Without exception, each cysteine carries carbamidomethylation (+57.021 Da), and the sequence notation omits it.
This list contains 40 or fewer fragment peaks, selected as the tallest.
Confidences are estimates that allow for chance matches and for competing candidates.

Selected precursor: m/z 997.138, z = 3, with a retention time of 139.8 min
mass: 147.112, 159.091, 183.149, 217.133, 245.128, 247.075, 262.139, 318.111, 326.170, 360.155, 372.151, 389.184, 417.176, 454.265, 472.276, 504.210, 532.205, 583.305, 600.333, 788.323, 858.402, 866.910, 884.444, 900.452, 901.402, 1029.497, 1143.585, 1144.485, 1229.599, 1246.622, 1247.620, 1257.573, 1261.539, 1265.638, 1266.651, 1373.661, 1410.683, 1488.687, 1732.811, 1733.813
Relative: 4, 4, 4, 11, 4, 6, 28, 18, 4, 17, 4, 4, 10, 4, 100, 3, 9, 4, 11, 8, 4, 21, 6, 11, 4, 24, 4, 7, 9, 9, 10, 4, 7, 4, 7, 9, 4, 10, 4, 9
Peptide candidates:
1. MDAVDAGQIEGGLPFDGSSIENWQPIN(+0.98)K | 0.99
Formula: C130H197N33O46S
Monoisotopic mass: 2988.3811 Da
Cleavages seen: 17 of 27
Neutral mass: 2988.392 Da
Stretches of unproven order: M1-D2, A6-Q8, E10-G12, P14-F15, G17-S18, S19-I20, N22-W23, P25-I26
Fragment assignments: 147.112 = y1; 159.091 = Imm-W; 217.133 = internal-PF-CO; 245.128 = internal-PF; 247.075 = b2; 262.139 = y2; 318.111 = b3; 326.170 = internal-PIN(+0.98); 360.155 = internal-PFD; 372.151 = internal-DAGQ; 389.184 = a4; 417.176 = b4; 454.265 = y4-H2O; 472.276 = y4; 504.210 = a5; 532.205 = b5; 583.305 = y5-NH3; 600.333 = y5; 788.323 = b8; 858.402 = y15-NH3^2; 866.910 = y15^2; 900.452 = y7; 901.402 = b9; 1029.497 = y8; 1144.485 = b12; 1229.599 = y10; 1257.573 = b13; 1373.661 = y12; 1488.687 = y13; 1732.811 = y15

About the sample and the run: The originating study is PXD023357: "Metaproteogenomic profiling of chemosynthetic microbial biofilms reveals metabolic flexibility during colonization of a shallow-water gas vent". Sample details: organism: microbial mat metagenome (Epsilon- and Gammaproteobacteria); material: filamentous microbial biofilm; setting: shallow-water marine gas vent, about 3 m depth; extract: total protein, Laemmli buffer and urea, in-gel trypsin digest; method: label-free nanoLC-MS/MS, C18, Q Exactive HF, data-dependent acquisition. Proteolytic enzyme: trypsin.